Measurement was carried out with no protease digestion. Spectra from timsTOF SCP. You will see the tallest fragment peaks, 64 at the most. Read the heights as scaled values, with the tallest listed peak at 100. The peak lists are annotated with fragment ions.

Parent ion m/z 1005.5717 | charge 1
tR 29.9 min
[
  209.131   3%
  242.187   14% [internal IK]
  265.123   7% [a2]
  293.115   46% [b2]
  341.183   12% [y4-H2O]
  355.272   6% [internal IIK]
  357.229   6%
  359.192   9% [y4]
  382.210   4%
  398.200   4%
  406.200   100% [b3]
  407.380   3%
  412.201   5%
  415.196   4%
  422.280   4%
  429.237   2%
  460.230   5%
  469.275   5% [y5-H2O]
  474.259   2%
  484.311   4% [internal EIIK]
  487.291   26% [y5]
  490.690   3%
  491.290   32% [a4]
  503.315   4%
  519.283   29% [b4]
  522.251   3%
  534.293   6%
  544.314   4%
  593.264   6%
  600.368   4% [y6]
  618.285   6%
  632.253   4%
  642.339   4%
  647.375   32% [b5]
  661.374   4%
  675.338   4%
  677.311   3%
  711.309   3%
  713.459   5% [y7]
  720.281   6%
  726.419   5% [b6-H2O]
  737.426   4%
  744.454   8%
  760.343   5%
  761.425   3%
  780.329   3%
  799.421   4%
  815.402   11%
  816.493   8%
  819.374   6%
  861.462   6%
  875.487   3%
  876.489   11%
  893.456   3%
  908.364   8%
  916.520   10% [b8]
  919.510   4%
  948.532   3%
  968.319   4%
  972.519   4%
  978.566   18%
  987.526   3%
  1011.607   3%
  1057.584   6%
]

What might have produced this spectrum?
YEIIKPATA
Certainty: very strong